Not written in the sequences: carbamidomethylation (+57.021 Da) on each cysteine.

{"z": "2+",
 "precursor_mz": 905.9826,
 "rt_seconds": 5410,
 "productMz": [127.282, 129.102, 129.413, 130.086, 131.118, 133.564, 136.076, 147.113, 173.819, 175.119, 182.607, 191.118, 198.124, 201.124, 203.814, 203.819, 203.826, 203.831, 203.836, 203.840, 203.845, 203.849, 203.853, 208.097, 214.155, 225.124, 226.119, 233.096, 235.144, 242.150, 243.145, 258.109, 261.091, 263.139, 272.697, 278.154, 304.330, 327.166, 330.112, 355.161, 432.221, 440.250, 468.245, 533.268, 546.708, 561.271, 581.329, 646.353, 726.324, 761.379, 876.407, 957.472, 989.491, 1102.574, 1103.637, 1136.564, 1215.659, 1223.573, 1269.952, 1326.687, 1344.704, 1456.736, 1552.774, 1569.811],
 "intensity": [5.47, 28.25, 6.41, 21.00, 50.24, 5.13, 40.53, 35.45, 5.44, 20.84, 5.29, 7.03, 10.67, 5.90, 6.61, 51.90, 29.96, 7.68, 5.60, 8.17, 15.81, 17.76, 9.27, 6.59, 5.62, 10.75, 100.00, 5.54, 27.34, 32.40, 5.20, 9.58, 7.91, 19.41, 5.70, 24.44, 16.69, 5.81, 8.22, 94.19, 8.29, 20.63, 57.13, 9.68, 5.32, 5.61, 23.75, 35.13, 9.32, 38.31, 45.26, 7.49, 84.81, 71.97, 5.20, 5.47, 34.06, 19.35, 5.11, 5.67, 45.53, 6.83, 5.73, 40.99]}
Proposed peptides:
1. LQPQEIIIDDLTQER - 99%
Formula: C78H131N21O28; Calculated mass: 1809.9472 Da; Error: +1.9 ppm; Matched intensity: 48%; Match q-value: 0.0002; Measured neutral mass: 1809.951 Da; Residues whose order the peaks leave open: L1-Q2, P3-Q4, Q13-E14
Explained peaks: 175.12 y1; 432.22 y3; 533.27 y4; 646.35 y5; 761.38 y6; 876.41 y7; 989.49 y8; 1102.57 y9; 1215.66 y10; 1344.70 y11; 1569.81 y13; 242.15 b2; 1326.69 y11-H2O; 1552.77 y13-NH3; 225.12 b2-NH3; 214.16 a2; 355.16 internal PQE; 468.25 internal PQEI; 581.33 internal PQEII

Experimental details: Peptides were generated by digestion with trypsin. The peptides were measured on Q Exactive.